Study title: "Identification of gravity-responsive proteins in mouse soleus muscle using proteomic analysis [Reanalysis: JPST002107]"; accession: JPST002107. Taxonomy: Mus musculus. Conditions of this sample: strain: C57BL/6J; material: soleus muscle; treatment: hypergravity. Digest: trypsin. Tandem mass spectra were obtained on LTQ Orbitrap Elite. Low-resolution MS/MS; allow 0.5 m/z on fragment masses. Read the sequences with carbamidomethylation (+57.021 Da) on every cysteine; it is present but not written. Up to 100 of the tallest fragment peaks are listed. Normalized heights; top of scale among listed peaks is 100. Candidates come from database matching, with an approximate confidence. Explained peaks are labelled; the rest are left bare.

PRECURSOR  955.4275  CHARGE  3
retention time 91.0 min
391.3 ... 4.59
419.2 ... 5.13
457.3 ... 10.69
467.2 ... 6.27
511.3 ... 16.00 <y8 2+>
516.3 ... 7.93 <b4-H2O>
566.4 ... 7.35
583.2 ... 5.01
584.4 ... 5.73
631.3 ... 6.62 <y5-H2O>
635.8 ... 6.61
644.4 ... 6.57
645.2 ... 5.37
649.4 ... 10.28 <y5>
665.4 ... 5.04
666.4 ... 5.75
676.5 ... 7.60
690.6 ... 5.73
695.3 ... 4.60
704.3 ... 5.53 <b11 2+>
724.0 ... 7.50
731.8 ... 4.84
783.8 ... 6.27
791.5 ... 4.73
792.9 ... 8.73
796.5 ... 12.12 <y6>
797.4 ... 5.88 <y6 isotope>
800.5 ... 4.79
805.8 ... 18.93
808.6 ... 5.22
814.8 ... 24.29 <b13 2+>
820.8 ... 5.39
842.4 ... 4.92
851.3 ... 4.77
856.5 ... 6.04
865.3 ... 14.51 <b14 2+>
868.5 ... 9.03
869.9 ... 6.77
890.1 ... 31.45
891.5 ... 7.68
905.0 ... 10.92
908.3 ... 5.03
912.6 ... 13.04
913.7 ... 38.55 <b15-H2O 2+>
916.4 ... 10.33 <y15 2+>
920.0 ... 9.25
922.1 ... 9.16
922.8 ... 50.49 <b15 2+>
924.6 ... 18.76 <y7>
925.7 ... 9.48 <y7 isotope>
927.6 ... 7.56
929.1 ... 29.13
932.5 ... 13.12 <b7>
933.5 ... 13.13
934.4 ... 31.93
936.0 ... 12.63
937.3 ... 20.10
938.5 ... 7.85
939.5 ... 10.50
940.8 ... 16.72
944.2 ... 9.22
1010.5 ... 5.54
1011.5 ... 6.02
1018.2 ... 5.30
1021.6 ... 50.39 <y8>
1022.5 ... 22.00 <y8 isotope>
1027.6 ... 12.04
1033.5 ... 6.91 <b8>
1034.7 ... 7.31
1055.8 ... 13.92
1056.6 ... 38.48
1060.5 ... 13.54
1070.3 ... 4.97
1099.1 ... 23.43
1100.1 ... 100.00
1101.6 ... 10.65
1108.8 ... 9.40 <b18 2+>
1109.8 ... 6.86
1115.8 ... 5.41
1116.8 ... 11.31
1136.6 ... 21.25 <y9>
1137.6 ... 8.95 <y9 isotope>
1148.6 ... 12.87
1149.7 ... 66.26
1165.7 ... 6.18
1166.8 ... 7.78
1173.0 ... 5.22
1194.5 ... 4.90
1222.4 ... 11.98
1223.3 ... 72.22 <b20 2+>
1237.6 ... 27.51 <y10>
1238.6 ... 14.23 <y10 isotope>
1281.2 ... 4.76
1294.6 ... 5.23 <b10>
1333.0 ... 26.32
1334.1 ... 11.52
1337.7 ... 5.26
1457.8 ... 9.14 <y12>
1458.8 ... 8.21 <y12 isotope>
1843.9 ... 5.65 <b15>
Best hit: LDW(+31.99)SHNFTNM(+15.99)LGYTDPQFTELMR
Match probability: 80%
Alternatives: anything else (20%)